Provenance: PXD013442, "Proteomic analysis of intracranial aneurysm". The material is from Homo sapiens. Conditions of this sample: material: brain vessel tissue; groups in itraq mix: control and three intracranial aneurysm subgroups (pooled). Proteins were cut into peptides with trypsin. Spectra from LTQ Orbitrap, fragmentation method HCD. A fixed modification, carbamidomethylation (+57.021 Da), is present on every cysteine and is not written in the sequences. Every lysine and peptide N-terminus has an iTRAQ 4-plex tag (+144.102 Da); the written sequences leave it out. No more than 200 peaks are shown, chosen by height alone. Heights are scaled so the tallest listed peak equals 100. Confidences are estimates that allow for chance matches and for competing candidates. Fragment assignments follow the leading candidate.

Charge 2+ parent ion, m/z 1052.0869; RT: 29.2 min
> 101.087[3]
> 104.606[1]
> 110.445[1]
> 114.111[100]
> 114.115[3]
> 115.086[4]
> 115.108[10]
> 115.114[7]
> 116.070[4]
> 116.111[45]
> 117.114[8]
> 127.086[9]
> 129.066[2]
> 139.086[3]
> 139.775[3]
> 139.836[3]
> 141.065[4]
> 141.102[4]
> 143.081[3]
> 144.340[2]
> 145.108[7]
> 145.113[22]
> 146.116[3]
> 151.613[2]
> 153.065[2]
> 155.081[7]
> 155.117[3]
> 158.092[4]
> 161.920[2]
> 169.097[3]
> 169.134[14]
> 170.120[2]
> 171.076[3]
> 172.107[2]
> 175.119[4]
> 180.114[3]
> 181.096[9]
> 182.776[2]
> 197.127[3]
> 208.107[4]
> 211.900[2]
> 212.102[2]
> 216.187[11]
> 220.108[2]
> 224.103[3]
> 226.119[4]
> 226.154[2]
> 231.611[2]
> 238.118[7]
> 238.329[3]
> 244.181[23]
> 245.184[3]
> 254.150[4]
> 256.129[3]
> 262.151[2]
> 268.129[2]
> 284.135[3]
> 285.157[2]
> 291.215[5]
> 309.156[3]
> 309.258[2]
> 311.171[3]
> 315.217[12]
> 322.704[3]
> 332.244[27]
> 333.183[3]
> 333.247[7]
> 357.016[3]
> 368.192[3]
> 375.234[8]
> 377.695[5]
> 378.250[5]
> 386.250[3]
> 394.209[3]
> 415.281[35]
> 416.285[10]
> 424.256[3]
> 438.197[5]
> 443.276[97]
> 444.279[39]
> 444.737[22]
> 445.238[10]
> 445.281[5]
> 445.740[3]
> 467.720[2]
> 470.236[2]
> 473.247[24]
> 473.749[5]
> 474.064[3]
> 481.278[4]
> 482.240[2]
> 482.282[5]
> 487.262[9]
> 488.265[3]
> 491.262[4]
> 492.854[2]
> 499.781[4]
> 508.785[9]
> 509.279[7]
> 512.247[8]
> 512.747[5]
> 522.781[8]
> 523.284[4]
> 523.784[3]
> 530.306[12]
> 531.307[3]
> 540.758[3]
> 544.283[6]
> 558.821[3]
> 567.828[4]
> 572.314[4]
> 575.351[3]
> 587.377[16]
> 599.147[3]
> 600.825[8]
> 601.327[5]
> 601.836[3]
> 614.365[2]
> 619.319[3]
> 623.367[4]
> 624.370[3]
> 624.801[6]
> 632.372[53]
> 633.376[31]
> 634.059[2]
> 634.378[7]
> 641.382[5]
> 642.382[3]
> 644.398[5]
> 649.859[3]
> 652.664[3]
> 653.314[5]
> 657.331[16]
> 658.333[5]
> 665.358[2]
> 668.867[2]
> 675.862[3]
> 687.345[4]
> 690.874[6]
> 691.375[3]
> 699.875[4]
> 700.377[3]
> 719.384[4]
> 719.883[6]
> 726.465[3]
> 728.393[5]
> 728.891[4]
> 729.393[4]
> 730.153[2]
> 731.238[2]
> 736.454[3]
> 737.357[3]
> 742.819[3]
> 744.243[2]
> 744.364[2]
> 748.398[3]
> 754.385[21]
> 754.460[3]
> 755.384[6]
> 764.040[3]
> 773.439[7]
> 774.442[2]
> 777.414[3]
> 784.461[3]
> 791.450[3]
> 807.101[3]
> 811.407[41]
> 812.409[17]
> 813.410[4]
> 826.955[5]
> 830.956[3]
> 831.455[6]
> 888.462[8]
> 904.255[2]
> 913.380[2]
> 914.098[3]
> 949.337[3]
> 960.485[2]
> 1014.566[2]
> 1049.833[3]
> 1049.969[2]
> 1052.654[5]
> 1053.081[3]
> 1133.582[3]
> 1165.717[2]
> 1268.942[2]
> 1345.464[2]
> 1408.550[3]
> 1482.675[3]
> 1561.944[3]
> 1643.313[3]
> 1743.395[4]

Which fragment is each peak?
175.119 is y1, 375.234 is y3, 575.351 is y5, 632.372 is y6, 830.956 is y14^2+, 244.181 is b1, 315.217 is b2, 443.276 is b3, 641.382 is b5, 754.460 is b6, 158.092 is y1-NH3, 614.365 is y6-H2O, 558.821 is y9-NH3^2+, 623.367 is b5-H2O, 736.454 is b6-H2O, 216.187 is a1, 415.281 is a3, 726.465 is a6, 114.111 is reporter, 114.115 is reporter, 115.108 is reporter, 115.114 is reporter, 116.111 is reporter, 117.114 is reporter, 245.184 is b1 isotope, 416.285 is a3 isotope, 444.279 is b3 isotope, 445.281 is b3 2nd isotope, 624.370 is b5-H2O isotope, 633.376 is y6 isotope, 634.378 is y6 2nd isotope, 642.382 is b5 isotope, 831.455 is y14^2+ isotope

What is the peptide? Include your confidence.
VAQPTITDNKDGTVTVR (confidence 99%)

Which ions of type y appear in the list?
y1, y3, y5, y6 and y14.

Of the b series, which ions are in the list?
b1, b2, b3, b5 and b6.

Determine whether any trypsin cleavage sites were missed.
missed=1; after K10.

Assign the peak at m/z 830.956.
m/z 830.956 represents y14^2+, namely the last 14 residues (PTITDNKDGTVTVR), charge 2+.